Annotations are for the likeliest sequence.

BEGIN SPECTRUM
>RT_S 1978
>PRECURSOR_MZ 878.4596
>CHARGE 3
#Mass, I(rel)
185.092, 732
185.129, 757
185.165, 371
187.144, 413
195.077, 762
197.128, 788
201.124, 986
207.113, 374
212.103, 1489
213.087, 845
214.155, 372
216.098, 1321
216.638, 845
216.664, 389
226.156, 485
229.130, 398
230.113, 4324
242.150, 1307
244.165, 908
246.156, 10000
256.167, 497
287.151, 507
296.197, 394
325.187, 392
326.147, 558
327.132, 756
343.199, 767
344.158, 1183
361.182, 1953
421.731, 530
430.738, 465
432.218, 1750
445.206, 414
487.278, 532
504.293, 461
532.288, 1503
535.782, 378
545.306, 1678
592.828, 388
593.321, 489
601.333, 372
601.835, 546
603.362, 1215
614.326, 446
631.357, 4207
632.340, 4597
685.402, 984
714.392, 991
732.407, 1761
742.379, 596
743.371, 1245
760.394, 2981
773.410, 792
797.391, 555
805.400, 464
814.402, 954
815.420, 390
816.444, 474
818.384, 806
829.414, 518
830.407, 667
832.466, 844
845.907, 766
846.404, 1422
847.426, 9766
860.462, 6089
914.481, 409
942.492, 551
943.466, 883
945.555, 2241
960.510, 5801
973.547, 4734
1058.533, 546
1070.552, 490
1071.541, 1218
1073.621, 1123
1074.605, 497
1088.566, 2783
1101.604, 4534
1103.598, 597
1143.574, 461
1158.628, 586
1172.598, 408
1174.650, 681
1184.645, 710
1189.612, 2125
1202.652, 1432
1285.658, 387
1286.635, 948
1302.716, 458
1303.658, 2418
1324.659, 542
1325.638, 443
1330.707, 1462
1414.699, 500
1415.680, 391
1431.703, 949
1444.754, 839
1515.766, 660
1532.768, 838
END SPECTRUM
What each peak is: 246.156: y2+, 361.182: y3+, 432.218: y4+, 545.306: y5+, 632.340: y6+, 760.394: y7+, 847.426: y8+, 960.510: y9+, 1088.566: y10+, 1189.612: y11+, 1303.658: y12+, 1532.768: y14+, 532.288: b4+, 631.357: b5+, 732.407: b6+, 860.462: b7+, 430.738: b7++, 973.547: b8+, 487.278: b8++, 1101.604: b9+, 1202.652: b10+, 601.835: b10++, 1330.707: b11+, 1444.754: b12+, 773.410: b13++, 229.130: y2-NH3+, 344.158: y3-NH3+, 742.379: y7-H2O+, 743.371: y7-NH3+, 829.414: y8-H2O+, 830.407: y8-NH3+, 942.492: y9-H2O+, 1070.552: y10-H2O+, 1071.541: y10-NH3+, 535.782: y10-H2O++, 1172.598: y11-NH3+, 1285.658: y12-H2O+, 1286.635: y12-NH3+, 1414.699: y13-NH3+, 287.151: b2-NH3+, 614.326: b5-NH3+, 714.392: b6-H2O+, 421.731: b7-H2O++, 1184.645: b10-H2O+, 592.828: b10-H2O++, 593.321: b10-NH3++, 504.293: a4+, 603.362: a5+, 832.466: a7+, 945.555: a8+, 1174.650: a10+, 1302.716: a11+, 185.129: LA internal, 201.124: VT internal, 212.103: TQ-H2O internal, 214.155: QL-CO internal, 216.098: NT internal, 230.113: TQ internal, 242.150: QL internal, 325.187: TQL-H2O internal, 343.199: TQL internal, 445.206: TQNT internal
First choice: FREVVTQLQTQNTQLSQSLADAR
Confidence: almost certain, 99%
Calculated mass: 2632.3569 Da | Intensity explained: 81% | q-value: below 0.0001 | Protein: Dynactin subunit 1 (EmuJ_001179500, A0A068XU45) | Residues: 549-571 | Species: Echinococcus multilocularis

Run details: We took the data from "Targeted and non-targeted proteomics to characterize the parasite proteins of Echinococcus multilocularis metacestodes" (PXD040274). The sample was sourced from Echinococcus multilocularis. Sample conditions: material: metacestode vesicle tissue; method: nanoLC C18, Q Exactive, data-dependent label-free. Proteolysis: trypsin. Which fragmentation method? HCD.